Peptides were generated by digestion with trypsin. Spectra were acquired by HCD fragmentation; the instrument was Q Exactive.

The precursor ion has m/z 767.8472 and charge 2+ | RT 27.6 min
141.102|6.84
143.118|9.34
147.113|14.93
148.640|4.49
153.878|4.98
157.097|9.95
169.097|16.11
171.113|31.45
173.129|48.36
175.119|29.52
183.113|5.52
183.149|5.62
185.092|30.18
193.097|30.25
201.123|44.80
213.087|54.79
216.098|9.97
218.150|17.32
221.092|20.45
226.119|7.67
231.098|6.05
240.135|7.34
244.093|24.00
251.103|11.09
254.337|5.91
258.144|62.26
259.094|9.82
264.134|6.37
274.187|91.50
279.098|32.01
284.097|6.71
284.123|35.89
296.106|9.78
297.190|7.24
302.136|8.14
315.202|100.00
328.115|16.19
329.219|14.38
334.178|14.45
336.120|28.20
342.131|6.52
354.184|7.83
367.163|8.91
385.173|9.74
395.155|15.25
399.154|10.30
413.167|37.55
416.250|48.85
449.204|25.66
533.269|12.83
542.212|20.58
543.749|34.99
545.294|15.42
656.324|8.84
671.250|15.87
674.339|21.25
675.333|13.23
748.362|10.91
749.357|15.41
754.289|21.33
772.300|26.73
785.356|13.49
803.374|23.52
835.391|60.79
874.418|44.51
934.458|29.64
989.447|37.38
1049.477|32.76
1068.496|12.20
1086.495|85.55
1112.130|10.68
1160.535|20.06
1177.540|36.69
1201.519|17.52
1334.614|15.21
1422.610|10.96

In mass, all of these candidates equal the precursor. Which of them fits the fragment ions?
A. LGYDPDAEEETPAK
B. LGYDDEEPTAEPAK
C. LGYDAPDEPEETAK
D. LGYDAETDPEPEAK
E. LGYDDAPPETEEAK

A, i.e. LGYDPDAEEETPAK.

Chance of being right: 0.99
Peak identities: 315.20 -> y3+, 1086.50 -> y10+, 416.25 -> y4+, 201.12 -> y2-NH3+, 874.42 -> y8+, 413.17 -> int. PDAE, 989.45 -> y9+, 284.12 -> int. PDA, 543.75 -> y10++, 171.11 -> b2+, 336.12 -> int. GYD, 449.20 -> b4+, 803.37 -> y7+, 674.34 -> y6+, 542.21 -> int. PDAEE, 1201.52 -> y11+, 218.15 -> y2+, 328.12 -> int. DPD, 671.25 -> int. PDAEEE, 545.29 -> y5+, 147.11 -> y1+, 334.18 -> b3+, 785.36 -> y7-H2O+, 1068.50 -> y10-H2O+, 399.15 -> int. DPDA, 143.12 -> a2+, 656.32 -> y6-H2O+, 297.19 -> y3-H2O+